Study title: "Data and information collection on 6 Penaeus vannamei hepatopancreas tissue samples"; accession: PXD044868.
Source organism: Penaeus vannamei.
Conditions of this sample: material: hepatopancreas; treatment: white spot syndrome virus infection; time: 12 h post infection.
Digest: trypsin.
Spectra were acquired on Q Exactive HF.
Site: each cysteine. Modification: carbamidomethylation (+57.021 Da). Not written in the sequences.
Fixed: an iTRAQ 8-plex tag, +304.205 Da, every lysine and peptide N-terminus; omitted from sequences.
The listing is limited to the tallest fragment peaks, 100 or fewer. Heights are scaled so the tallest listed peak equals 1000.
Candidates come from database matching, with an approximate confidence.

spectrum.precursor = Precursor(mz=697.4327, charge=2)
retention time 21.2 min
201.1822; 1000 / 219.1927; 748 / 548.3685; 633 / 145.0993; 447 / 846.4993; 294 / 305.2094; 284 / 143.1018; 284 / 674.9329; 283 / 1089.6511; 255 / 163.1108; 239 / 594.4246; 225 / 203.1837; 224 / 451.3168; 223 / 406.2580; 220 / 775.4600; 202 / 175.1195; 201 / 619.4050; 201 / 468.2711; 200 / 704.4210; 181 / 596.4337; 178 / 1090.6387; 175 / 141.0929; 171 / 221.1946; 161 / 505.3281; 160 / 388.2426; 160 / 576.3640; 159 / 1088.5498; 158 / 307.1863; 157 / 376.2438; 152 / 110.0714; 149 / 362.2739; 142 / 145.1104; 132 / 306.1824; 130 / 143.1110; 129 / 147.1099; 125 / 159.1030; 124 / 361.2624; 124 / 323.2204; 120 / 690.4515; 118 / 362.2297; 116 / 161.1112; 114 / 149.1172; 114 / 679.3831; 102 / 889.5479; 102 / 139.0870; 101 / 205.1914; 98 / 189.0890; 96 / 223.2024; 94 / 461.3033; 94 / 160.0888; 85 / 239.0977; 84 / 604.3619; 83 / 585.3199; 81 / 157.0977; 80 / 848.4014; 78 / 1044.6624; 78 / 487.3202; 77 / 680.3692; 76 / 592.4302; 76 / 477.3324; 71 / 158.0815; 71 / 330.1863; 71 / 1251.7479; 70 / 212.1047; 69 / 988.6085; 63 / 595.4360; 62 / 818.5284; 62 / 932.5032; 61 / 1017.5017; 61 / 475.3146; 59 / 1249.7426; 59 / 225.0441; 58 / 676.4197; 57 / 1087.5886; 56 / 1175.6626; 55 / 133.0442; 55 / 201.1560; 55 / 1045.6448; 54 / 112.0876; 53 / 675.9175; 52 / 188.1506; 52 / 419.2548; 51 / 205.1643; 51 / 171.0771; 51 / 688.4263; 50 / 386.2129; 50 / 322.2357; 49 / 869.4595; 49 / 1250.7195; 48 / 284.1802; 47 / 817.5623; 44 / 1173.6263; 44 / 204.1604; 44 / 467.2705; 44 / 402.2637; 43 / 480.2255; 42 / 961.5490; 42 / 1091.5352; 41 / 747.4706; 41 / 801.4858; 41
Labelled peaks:
y1 +K 451.3168
y2 +P 548.3685
y3 +A 619.4050
y4 +A 690.4515
y6 +AQ 889.5479
y7 +V 988.6085
b1 +T 406.2580
b2 +V 505.3281
b3 +A 576.3640
b4 +Q 704.4210
b5 +A 775.4600
b6 +A 846.4993
y5-NH3 801.4858
b2-H2O 487.3202
a2 477.3324
prec-H2O++ 688.4263
intact tag 305.2094
Candidate: TVAQAAPK (firm)
Modified residues: only the fixed ones
Chemical formula: C48[13C]14H108N16[15N]2O17
Error: -3.0 ppm
Matched intensity: 23%
Bond coverage: 7 of 7
Protein: BTB domain-containing protein (C7M84_017775, A0A3R7T196)
Measured neutral mass: 1392.851 Da